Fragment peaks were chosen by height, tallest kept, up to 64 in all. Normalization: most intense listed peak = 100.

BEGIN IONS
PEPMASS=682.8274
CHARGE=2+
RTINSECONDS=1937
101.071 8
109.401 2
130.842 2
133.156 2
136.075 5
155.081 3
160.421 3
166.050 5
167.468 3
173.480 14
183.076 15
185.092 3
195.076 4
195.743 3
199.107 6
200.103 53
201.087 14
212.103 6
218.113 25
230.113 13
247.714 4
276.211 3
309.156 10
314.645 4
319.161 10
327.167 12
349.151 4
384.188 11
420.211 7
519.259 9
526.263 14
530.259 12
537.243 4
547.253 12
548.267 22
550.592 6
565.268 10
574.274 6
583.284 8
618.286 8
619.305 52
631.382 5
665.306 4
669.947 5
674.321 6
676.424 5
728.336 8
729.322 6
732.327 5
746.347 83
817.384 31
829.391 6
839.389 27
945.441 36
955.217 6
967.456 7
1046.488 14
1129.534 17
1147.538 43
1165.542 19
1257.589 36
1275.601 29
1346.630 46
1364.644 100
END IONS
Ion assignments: y2+ (218.113) | y3+ (319.161) | y4+ (420.211) | y5+ (548.267) | y6+ (619.305) | y8+ (839.389) | y9+ (967.456) | y11+ (1165.542) | b2+ (200.103) | b5+ (526.263) | b6+ (583.284) | b7+ (746.347) | b8+ (817.384) | b9+ (945.441) | b10+ (1046.488) | b11+ (1147.538) | b12+ (1275.601) | y2-NH3+ (201.087) | y5-H2O+ (530.259) | b2-NH3+ (183.076) | b6-H2O+ (565.268) | b7-H2O+ (728.336) | b7-NH3+ (729.322) | b11-H2O+ (1129.534) | b12-H2O+ (1257.589) | p+ (1364.644) | int(PT) (199.107) | int(TQ-H2O) (212.103) | int(TQ) (230.113) | int(QPT-H2O) (309.156) | int(QPT) (327.167) | int(QGY) (349.151) | int(PTQG) (384.188) | int(PTQGY) (547.253) | int(PTQGYA) (618.286) | imm Q (101.071) | imm Y (136.075)
First choice: AQPTQGYAQTTQA 0.99
Modifications: none; Error: +2.5 ppm; Bond coverage: 10 of 12; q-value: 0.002; Protein match: RNA-binding protein EWS (EWSR1, Q01844); Observed mass: 1363.640 Da; Order not fixed by the main ion series: A1-Q2, P3-T4

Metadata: The sample was sourced from Homo sapiens. The sample: run type: fraction series; strain: SK-N-MC expressing HLA-A*02:01; material: cells; health: Ewing sarcoma; treatment: untreated; extract: HLA class I peptides (bb7.2 immunoprecipitation); fraction: 8. A protease was not used on the sample before the peptides were measured. Mass spectrometer used: Orbitrap Fusion.